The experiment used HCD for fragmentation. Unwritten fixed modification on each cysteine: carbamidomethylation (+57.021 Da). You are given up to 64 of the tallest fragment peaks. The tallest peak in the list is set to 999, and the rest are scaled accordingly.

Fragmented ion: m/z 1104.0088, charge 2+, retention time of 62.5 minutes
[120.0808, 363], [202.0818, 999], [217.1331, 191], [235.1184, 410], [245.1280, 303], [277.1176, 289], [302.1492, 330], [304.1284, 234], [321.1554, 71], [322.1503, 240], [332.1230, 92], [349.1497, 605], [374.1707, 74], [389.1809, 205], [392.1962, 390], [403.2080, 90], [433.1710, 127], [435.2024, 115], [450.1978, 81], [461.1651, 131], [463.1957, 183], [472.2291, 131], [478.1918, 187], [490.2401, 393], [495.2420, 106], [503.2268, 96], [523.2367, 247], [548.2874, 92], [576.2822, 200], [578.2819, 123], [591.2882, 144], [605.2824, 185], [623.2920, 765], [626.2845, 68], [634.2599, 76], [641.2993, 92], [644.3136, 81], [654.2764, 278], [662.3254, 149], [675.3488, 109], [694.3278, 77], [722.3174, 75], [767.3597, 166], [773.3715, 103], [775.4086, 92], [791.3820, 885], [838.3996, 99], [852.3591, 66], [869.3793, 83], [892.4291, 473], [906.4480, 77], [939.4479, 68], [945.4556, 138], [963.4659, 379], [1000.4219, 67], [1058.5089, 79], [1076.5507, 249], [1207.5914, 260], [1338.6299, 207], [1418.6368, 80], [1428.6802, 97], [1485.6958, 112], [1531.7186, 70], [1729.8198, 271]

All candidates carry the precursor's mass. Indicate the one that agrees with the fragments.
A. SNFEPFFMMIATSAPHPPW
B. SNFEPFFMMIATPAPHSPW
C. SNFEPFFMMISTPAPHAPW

B, which is SNFEPFFMMIATPAPHSPW.

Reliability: near certain, 99%
Labelled peaks: 202.0818 -> b2; 791.3820 -> y7; 623.2920 -> y5; 349.1497 -> b3; 892.4291 -> y8; 235.1184 -> int. PH; 490.2401 -> int. PAPHS; 392.1962 -> int. PFF; 963.4659 -> y9; 120.0808 -> immonium F; 302.1492 -> y2; 245.1280 -> int. PF; 277.1176 -> int. FE; 654.2764 -> int. PFFMM; 1729.8198 -> y15; 1207.5914 -> y11; 1076.5507 -> y10; 523.2367 -> int. PFFM; 322.1503 -> int. PHS; 1338.6299 -> y12; 389.1809 -> y3; 217.1331 -> int. PF-CO; 478.1918 -> b4; 605.2824 -> y5-H2O; 767.3597 -> int. PFFMMI; 945.4556 -> y9-H2O; 461.1651 -> b4-NH3; 1485.6958 -> y13; 773.3715 -> y7-H2O; 332.1230 -> b3-NH3; 403.2080 -> int. PAPH; 869.3793 -> b7; 450.1978 -> a4; 694.3278 -> y6; 722.3174 -> b6; 374.1707 -> int. FEP; 321.1554 -> a3; 1000.4219 -> b8; 852.3591 -> b7-NH3